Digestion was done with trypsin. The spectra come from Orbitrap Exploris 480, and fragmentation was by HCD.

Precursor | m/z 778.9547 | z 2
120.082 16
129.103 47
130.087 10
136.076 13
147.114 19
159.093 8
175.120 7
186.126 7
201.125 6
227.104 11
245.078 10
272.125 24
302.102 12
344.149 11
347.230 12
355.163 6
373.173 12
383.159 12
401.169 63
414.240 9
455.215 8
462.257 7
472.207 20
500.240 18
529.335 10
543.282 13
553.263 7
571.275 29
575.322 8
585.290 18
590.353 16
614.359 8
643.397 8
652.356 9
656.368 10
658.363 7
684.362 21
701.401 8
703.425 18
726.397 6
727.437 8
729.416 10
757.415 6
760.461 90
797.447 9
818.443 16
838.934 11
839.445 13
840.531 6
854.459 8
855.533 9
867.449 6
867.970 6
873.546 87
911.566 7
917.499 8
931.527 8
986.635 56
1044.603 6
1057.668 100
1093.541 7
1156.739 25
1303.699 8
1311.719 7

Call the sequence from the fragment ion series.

A neutral mass of 1555.895 Da follows from the precursor at m/z 778.9547 with charge 2+.

Stepping through the y ions from the C-terminus, beginning from water plus a proton (19.018):
y1 147.114: +128.096 = K
y3 347.230: +200.116 = a gap that fits L/I + S, or T + V (order open)
y4 462.257: +115.027 = D
y5 590.353: +128.096 = K
y7 760.461: +170.108 = a gap that fits A + V, or G + L/I (order open)
y8 873.546: +113.085 = L/I
y9 986.635: +113.089 = L/I
y10 1057.668: +71.033 = A
y11 1156.739: +99.071 = V
The whole peptide (MH+) lies 400.16 above the last y ion, matching a gap, not read here

From a start of one proton (1.007), the b ions read from the N-terminal end:
b 272.125: +271.118 = a gap that fits D + R (order open)
b 401.169: +129.044 = E
b 500.240: +99.071 = V
b 571.275: +71.035 = A
b 684.362: +113.087 = L/I
b 797.447: +113.085 = L/I
b 854.459: +57.012 = G
b 1311.719: +457.260 = a gap, not read here
Spacing between the final b ion and MH+ minus water: 227.17 = a gap that fits K + V (order open)

The complement of y 590.353 lies 113.10 from b 854.459: L/I
The complement of y 347.230 lies 101.04 from b 1311.719: T
The complement of y 147.114 lies 99.08 from b 1311.719: V

These steps get as far as <gap 271.118>EVALLGLKDTVK, leaving the gaps open. L stands for leucine or isoleucine, which have the same mass.

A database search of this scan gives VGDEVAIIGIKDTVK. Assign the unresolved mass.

VGD accounts for the 271.118 gap (calc. 271.117).
The whole peptide comes to 1555.882 Da, against 1555.895 measured.

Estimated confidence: very strong
Explained peaks:
y1 147.114
y3 347.230
y4 462.257
y5 590.353
y7 760.461
y8 873.546
y9 986.635
y10 1057.668
y10^2+ 529.335
y11 1156.739
y12^2+ 643.397
y14^2+ 729.416
b3 272.125
b4 401.169
b5 500.240
b6 571.275
b7 684.362
b8 797.447
b9 854.459
b13 1311.719
b13^2+ 656.368
y1-17 130.087
y8-18 855.533
b4-18 383.159
b6-18 553.263
a2 129.103
a4 373.173
a6 543.282
internal-TV 201.125
internal-DE 245.078
internal-GDE 302.102
internal-DEV 344.149
internal-GIKD 414.240